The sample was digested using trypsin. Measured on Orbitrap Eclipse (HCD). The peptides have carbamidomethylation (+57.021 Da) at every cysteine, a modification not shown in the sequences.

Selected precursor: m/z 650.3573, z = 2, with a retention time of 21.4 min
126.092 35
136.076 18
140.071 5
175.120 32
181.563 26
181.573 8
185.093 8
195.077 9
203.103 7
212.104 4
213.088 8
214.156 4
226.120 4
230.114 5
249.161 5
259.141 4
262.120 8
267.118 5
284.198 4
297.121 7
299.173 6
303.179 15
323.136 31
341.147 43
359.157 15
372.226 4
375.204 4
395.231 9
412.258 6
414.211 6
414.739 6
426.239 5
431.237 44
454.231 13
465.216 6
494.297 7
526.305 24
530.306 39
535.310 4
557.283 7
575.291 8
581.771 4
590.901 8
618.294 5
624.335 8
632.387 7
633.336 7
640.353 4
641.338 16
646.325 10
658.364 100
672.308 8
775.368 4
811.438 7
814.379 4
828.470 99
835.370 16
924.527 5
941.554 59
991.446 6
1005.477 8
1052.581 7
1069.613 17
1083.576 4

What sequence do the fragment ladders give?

Neutral mass 1298.700 Da (precursor m/z 650.3573, 2+).

y ions: C-terminus first, starting mass water plus a proton (19.018):
y1 175.120: +156.102 = R
y2 303.179: +128.059 = Q
y3 431.237: +128.058 = Q
y4 530.306: +99.069 = V
y5 658.364: +128.058 = Q
y? 828.470: +170.106 = a gap that fits A + V, or G + L/I (order open)
y? 941.554: +113.084 = L/I
y? 1069.613: +128.059 = Q
Whole peptide (MH+) minus the last y ion: 230.09 = a gap that fits E + T, or M + V (order open)

Sequence with mass gaps: [230.09 Da]QL[170.106 Da]QVQQR. Read L as L or I.

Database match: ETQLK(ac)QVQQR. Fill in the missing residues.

Gap 230.09 -> ET (230.090)
Gap 170.106 -> K(ac) (170.106)
Total: 1298.694 Da calculated, 1298.700 Da from the precursor.

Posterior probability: 0.99
Ion assignments: immonium K(ac)-NH3 126.092; y1 175.120; a2 203.103; int(TQ-H2O) 212.104; b2-H2O 213.088; int(TQ) 230.114; int(LK(ac)) 284.198; int(K(ac)Q) 299.173; y2 303.179; b3-H2O 341.147; b3 359.157; int(QLK(ac)) 412.258; y3-NH3 414.211; y6++ 414.739; b7-H2O++ 426.239; y3 431.237; b4-H2O 454.231; y4 530.306; y8++ 535.310; b5-H2O 624.335; y5 658.364; y6-NH3 811.438; y6 828.470; y7-NH3 924.527; y7 941.554; y8-NH3 1052.581; y8 1069.613